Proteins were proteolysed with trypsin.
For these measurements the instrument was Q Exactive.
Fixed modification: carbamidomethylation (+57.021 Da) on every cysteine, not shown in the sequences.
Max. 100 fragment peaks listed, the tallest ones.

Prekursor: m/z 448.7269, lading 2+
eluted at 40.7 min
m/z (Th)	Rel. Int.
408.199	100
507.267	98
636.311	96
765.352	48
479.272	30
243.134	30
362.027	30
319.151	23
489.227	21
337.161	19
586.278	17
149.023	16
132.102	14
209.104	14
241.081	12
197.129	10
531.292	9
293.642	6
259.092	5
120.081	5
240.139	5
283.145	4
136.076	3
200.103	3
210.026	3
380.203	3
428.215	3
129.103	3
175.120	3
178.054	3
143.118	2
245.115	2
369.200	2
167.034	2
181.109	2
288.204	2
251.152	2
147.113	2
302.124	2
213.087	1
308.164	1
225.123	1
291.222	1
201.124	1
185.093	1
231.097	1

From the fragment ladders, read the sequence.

The neutral mass is 895.439 Da for the 2+ precursor at m/z 448.7269.

b series, N-terminal residue first, counted from a proton (1.007):
b2 209.104: +208.097 = possibly A + H
b3 337.161: +128.057 = Q
b4 408.199: +71.038 = A
b5 507.267: +99.068 = V
b6 636.311: +129.044 = E
b7 765.352: +129.041 = E
The last b ion falls 113.08 short of MH+ minus water, which corresponds to L/I

Partial sequence: <gap 208.097>QAVEEL. L stands for leucine or isoleucine, which have the same mass.

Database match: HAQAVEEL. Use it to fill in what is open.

208.097 Da is HA, whose residues add up to 208.096.
Whole peptide: calculated 895.440 Da, measured 895.439.

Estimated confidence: firm, 99%
Fragment annotation: 408.199 b4, 507.267 b5, 636.311 b6, 765.352 b7, 479.272 a5, 243.134 y2-H2O, 319.151 b3-H2O, 337.161 b3, 132.102 y1, 209.104 b2, 241.081 EE-H2O internal, 259.092 EE internal, 200.103 AQ internal, 380.203 a4, 428.215 QAVE internal, 181.109 a2, 231.097 EE-CO internal